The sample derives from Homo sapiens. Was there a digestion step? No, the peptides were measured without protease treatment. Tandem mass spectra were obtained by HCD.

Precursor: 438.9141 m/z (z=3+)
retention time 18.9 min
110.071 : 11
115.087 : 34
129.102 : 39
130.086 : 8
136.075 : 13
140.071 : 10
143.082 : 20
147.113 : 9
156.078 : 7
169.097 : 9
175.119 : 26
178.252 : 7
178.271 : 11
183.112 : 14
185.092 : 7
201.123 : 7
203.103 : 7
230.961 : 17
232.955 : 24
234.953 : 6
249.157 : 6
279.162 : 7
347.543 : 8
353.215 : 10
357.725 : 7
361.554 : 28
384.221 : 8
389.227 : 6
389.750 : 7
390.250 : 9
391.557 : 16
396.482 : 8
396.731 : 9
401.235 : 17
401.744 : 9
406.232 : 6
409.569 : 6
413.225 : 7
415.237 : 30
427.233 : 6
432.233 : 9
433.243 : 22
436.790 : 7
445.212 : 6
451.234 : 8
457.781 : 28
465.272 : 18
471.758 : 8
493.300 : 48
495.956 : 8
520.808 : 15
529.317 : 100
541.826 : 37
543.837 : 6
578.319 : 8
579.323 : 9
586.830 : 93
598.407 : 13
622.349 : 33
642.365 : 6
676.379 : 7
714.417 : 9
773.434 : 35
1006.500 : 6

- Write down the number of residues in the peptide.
  It has 11 residues.

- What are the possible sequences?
  AADKRPPKFER
ID confidence: 99%

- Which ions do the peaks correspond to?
  y1	175.119
y3	451.234
y4	579.323
y5	676.379
y6	773.434
y7++	465.272
y8++	529.317
y8+++	353.215
y9++	586.830
y9+++	391.557
y10++	622.349
y10+++	415.237
b2	143.082
y8-NH3++	520.808
y9-NH3++	578.319
b4-NH3++	185.092
a2	115.087
precursor-NH3+++	433.243